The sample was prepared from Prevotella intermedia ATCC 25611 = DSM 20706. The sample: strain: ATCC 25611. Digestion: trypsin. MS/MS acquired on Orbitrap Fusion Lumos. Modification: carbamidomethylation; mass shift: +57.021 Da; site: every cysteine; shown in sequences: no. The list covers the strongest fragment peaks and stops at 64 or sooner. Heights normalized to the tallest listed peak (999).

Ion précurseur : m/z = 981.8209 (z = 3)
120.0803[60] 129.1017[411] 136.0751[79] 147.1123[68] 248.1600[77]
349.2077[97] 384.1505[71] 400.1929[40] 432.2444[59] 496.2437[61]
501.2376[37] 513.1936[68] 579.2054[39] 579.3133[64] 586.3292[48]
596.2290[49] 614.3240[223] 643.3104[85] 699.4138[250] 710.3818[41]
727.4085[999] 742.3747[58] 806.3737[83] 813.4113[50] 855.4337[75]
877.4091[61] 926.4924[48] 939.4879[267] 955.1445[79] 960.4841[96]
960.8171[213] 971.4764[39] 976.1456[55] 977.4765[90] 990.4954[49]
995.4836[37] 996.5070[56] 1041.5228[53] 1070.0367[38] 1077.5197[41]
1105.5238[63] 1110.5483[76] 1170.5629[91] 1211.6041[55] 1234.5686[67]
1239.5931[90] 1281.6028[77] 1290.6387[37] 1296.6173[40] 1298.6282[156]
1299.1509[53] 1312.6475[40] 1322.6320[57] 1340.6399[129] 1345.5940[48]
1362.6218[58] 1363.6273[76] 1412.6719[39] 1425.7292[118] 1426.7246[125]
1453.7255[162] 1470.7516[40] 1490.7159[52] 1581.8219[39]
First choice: RNETIIPDGNETLKQEDLAYFM[Oxidation]TTK - secure, 99%
PTMs: oxidation on M22; Chemical formula: C127H203N33O45S; Error: +2.6 ppm; Intensity explained: 89%; Bonds covered: 21 of 24; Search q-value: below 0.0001; Precursor neutral mass: 2942.441 Da
Fragment annotation:
ion	m/z
y1+ +K	147.1123
y2+ +T	248.1600
y3+ +T	349.2077
y4+ +M[Oxidation]	496.2437
y5+ +F	643.3104
y6+ +Y	806.3737
y7+ +A	877.4091
y8+ +L	990.4954
y9+ +D	1105.5238
y10+ +E	1234.5686
y11+ +Q	1362.6218
y12+ +K	1490.7159
b3+ +RNE	400.1929
b4+ +T	501.2376
b5+ +I	614.3240
b6+ +I	727.4085
b8+ +PD	939.4879
b9+ +G	996.5070
b10+ +N	1110.5483
b11+ +E	1239.5931
b12+ +T	1340.6399
b13+ +L	1453.7255
b14+ +K	1581.8219
b17++ +QED	977.4765
y1-H2O+	129.1017
y4-CH4SO+	432.2444
y5-CH4SO+	579.3133
y6-CH4SO+	742.3747
y7-CH4SO+	813.4113
y8-CH4SO+	926.4924
y9-CH4SO+	1041.5228
y10-CH4SO+	1170.5629
y11-CH4SO+	1298.6282
y11-NH3+	1345.5940
y12-CH4SO+	1426.7246
b6-NH3+	710.3818
b12-H2O+	1322.6320
a5+	586.3292
a6+	699.4138
a11+	1211.6041
a12+	1312.6475
a13+	1425.7292
precursor-CH4SO+++	960.4841
precursor-NH3+++	976.1456
int PDGN	384.1505
int PDGNE	513.1936
F immonium	120.0803
Y immonium	136.0751
precursor-CH4SO+++ iso1	960.8171
y11+ iso1	1363.6273